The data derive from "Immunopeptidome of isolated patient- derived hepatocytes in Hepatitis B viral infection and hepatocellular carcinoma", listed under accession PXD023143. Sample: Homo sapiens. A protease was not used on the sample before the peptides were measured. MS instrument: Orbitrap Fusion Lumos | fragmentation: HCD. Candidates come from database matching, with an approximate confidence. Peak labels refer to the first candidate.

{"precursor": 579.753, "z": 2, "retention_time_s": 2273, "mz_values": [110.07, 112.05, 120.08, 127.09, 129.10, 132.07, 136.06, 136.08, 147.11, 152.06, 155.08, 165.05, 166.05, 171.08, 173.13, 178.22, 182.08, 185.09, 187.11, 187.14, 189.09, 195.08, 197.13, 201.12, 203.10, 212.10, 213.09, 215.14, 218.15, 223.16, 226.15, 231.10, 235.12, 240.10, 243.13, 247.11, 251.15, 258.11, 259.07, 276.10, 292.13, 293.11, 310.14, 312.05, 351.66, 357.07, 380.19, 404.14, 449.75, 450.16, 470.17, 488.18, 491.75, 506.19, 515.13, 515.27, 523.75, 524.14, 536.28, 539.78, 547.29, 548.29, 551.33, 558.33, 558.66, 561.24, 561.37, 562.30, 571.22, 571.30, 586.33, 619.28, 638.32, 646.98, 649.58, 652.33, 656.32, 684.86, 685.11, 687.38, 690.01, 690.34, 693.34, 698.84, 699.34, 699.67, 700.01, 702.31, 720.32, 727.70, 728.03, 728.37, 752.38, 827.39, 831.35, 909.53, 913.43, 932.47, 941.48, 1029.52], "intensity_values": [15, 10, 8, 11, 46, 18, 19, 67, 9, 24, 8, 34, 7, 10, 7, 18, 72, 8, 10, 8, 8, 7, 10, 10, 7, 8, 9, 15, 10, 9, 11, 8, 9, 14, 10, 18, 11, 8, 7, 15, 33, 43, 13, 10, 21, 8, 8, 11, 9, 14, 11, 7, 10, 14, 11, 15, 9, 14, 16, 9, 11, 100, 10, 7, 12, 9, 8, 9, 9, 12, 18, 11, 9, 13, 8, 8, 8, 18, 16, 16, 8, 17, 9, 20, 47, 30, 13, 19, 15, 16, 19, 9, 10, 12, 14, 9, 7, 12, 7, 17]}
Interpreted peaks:
- 136.08: Imm-Y
- 182.08: y1
- 187.14: a2
- 197.13: b2-H2O
- 215.14: b2
- 292.13: y2-H2O
- 293.11: y2-NH3
- 310.14: y2
- 619.28: b5
- 656.32: b6-CH4SO
- 702.31: b6-H2O
- 720.32: b6
- 831.35: b7-H2O
- 913.43: b8-CH4SO
Sequence: LTEM[+15.9949]QTEQY (high, 99%)
Modified residues: oxidation on M4
Elemental formula: C48H75N11O20S
Theoretical neutral mass: 1157.4911 Da
Matched intensity: 22%
Cleavages seen: 5 of 8
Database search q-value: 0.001
Source protein: AFG1-like ATPase (AFG1L, Q8WV93)
Observed mass: 1157.491 Da
Order not fixed by the main ion series: L1-T2, E3-Q5